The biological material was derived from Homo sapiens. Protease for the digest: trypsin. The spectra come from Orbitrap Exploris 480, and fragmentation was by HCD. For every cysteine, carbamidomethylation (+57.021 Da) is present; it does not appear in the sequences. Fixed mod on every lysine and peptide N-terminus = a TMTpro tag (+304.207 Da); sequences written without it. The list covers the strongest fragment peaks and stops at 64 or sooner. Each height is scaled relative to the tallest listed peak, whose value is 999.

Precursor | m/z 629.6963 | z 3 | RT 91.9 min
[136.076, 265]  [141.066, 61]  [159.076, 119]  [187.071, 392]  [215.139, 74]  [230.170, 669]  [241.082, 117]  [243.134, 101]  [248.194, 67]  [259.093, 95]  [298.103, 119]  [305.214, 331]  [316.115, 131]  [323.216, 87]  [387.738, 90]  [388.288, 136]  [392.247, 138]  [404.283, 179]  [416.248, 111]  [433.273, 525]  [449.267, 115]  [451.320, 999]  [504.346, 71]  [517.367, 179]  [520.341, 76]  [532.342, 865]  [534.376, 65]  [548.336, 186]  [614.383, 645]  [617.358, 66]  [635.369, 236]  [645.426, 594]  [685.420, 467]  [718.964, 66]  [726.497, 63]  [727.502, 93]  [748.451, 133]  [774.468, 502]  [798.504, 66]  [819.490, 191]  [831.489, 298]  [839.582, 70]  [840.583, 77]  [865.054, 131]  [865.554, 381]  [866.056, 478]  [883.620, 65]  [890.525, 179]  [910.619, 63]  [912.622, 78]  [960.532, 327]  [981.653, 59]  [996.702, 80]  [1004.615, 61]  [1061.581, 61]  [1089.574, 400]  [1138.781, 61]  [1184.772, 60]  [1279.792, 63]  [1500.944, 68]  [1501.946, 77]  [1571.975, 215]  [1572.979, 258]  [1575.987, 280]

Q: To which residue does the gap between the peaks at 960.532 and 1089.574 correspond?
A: The peaks are 129.042 apart, matching glutamate (E) with residue mass 129.043.

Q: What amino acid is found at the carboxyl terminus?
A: Lysine (K).

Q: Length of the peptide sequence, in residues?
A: The peptide has 11 residues.

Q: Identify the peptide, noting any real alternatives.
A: QVLEGEEIAYK (prob. 0.99)

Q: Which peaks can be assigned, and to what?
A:
imm(Y) 136.08
EG-CO internal 159.08
EG internal 187.07
LE-CO internal 215.14
EE-H2O internal 241.08
LE internal 243.13
EE internal 259.09
EGE-H2O internal 298.10
cleaved tag 305.21
EGE internal 316.12
b(1)+ 433.27
y(1)+ 451.32
a(2)+ 504.35
b(2)+ 532.34
y(2)+ 614.38
b(3)+ 645.43
y(3)+ 685.42
b(4)+ 774.47
y(4)+ 798.50
b(5)+ 831.49
b(6)+ 960.53
a(7)+ 1061.58
b(7)+ 1089.57
Probable co-eluting peptide: SGVSLAALKK [z=3] - b(2)+ 449.27, b(3)+ 548.34, b(4)+ 635.37, b(5)+ 748.45, b(6)+ 819.49, y(2)+ 883.62, b(7)+ 890.53, y(3)+ 996.70, y(5)+ 1138.78